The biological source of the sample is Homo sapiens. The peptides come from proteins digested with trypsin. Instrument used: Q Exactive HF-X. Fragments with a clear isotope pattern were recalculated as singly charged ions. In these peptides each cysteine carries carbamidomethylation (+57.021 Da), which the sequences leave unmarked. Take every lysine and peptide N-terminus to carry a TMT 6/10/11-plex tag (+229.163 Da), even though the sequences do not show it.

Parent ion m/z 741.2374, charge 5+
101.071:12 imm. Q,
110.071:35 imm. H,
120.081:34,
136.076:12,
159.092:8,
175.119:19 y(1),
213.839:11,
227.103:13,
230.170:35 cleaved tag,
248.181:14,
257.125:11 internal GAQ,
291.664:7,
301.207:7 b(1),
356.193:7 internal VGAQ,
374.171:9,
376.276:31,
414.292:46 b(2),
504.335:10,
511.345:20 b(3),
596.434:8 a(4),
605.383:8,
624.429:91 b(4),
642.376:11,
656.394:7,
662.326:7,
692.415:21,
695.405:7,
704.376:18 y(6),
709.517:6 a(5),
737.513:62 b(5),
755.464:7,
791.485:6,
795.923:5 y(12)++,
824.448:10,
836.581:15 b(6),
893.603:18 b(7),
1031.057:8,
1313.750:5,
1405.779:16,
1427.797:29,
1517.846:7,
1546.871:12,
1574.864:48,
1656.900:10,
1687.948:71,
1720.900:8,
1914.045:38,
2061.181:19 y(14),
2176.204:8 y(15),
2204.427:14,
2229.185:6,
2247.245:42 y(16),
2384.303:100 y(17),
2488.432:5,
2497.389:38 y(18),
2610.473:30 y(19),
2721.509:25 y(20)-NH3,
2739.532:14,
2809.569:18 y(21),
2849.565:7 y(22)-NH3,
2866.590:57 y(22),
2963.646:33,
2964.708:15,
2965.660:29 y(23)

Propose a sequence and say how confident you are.
ALPLIVGAQLIHADKLGEKVEDSTMPIR, probability 0.99

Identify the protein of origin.
Heterochromatin protein 1-binding protein 3 (HP1BP3, Q5SSJ5), residues 15 to 42.

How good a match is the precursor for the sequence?
The error is -0.4 ppm, given a calculated m/z of 741.2377.

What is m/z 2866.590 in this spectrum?
At m/z 2866.590 the ion is y(22), which denotes the last 22 residues (GAQLIHADKLGEKVEDSTMPIR), charge 1+.

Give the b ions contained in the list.
b1, b2, b3, b4, b5, b6 and b7.